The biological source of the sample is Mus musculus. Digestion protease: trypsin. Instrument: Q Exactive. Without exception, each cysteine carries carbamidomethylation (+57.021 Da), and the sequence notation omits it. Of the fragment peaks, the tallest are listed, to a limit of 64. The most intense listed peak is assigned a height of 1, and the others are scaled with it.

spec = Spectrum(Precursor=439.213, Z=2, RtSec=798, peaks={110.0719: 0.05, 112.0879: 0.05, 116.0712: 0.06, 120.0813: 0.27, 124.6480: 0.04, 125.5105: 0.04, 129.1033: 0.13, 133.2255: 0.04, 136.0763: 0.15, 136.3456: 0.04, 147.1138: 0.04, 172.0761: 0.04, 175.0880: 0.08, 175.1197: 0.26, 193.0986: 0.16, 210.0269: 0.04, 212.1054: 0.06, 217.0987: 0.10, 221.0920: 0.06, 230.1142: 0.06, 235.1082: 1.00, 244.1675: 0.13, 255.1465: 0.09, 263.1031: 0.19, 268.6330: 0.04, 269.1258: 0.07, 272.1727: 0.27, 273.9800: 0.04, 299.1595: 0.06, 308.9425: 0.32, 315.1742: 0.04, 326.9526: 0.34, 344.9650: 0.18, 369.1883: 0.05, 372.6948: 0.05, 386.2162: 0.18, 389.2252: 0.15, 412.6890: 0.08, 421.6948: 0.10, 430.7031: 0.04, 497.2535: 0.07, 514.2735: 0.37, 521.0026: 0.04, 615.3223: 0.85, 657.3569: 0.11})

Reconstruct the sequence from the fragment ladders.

Converting the precursor at m/z 439.213 (2+) to neutral mass gives 876.411 Da.

Start at 19.018 (water plus a proton) and follow the y series from the C-terminus:
y1 175.1197: +156.1019 = R
y2 272.1727: +97.0530 = P
y3 386.2162: +114.0435 = N
y4 514.2735: +128.0573 = Q
y5 615.3223: +101.0488 = T
Final y -> MH+: 262.10 = a gap consistent with D + F, or M + M

Putting the steps together: <262.10>TQNPR. This is not a full sequence.

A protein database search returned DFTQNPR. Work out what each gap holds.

Gap 262.10 -> DF (262.095)
Calculated mass 876.409 Da; observed 876.411 Da.

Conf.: 99%
Marked peaks:
175.1197 → y1 +R
272.1727 → y2 +P
386.2162 → y3 +N
514.2735 → y4 +Q
615.3223 → y5 +T
263.1031 → b2 +DF
255.1465 → y2-NH3
369.1883 → y3-NH3
497.2535 → y4-NH3
299.1595 → y5-H2O++
372.6948 → y6-H2O++
235.1082 → a2
430.7031 → p-NH3++
212.1054 → int NP
230.1142 → int TQ
112.0879 → imm. R-NH3
120.0813 → imm. F